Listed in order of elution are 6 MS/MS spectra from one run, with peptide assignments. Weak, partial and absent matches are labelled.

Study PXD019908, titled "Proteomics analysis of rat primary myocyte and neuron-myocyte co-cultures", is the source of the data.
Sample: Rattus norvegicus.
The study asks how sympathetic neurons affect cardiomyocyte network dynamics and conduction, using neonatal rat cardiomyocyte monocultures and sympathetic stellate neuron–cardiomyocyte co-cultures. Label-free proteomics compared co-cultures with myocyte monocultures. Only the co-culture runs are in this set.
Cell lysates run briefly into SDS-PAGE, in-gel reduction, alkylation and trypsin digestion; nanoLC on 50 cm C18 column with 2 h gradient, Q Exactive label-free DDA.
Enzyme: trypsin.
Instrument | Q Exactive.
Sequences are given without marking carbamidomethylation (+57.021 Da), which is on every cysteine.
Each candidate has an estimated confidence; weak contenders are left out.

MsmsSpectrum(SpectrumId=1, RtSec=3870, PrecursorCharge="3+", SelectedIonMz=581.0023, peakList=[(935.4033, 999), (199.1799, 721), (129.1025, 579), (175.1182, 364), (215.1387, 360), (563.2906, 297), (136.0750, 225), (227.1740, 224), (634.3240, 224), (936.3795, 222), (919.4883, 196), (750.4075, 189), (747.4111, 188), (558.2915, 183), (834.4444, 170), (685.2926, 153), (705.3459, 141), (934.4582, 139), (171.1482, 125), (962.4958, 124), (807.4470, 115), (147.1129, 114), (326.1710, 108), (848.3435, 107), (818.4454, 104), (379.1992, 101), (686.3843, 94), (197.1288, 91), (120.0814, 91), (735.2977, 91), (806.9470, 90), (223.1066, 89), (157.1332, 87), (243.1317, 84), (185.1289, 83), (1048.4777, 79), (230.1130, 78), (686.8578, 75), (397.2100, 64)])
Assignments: none made
Leading candidate: unassigned
Several fragments fit a peptide of similar m/z: EITALAPSTMK, charge 2, m/z 581.31; its peaks: y1 147.1129, b2 243.1317, y3 379.1992, y6 634.3240, y7 747.4111, y8 818.4454, y9 919.4883

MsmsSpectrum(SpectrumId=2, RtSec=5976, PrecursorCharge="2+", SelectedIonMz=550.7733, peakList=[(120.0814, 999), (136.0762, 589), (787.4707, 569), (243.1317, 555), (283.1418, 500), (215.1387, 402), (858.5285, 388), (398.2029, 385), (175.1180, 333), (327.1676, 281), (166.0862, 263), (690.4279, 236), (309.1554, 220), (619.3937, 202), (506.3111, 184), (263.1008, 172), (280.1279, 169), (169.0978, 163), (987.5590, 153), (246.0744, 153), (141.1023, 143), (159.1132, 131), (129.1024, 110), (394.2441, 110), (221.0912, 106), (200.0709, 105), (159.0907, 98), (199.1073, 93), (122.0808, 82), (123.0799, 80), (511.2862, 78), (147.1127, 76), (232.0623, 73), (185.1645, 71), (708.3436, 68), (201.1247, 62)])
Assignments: none made
Leading candidate: none found

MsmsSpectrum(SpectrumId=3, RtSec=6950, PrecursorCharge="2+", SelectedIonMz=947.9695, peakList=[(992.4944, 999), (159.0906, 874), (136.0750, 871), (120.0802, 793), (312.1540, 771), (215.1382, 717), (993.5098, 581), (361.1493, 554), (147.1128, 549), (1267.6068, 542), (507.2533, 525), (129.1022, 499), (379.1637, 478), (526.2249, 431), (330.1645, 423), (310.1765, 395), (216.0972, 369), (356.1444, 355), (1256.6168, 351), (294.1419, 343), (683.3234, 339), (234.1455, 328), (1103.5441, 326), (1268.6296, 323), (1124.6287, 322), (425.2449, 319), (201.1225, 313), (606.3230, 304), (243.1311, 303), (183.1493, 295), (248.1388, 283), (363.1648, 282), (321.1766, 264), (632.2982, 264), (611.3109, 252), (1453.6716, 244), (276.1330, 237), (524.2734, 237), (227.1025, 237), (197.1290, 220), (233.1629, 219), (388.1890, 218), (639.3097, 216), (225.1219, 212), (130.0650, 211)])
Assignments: none made
Leading candidate: unknown

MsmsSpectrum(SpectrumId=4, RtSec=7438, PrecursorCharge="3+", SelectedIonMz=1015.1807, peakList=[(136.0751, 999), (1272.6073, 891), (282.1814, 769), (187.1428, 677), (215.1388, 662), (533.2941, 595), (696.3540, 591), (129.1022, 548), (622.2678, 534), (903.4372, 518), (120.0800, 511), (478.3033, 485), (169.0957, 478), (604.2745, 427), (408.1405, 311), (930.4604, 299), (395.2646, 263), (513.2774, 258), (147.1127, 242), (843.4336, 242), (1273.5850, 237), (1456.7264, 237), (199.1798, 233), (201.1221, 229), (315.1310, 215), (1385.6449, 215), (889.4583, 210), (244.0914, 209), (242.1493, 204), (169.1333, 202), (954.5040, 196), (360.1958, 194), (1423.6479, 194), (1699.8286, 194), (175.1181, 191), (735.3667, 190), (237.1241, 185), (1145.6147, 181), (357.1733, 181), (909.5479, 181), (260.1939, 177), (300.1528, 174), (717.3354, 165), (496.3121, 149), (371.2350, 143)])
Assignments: none made
Leading candidate: not identified

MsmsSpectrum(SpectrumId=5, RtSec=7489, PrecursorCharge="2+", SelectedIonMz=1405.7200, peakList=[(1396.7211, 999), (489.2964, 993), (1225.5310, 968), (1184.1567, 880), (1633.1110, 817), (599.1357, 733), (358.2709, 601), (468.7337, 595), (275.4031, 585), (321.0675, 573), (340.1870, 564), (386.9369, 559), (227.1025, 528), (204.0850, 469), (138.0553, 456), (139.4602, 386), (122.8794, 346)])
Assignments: none made
Leading candidate: none found

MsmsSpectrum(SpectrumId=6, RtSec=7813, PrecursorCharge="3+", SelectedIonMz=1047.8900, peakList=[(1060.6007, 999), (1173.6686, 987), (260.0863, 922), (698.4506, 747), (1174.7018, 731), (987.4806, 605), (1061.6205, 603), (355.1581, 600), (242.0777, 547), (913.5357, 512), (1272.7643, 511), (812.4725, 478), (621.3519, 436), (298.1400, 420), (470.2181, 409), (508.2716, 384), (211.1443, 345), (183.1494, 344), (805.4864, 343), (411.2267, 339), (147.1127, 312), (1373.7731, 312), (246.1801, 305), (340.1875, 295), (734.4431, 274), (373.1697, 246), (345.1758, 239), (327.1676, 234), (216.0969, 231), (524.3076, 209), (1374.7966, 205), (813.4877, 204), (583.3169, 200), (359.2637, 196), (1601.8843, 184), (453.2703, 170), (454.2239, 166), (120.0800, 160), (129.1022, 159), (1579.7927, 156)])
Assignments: none made
Leading candidate: unidentified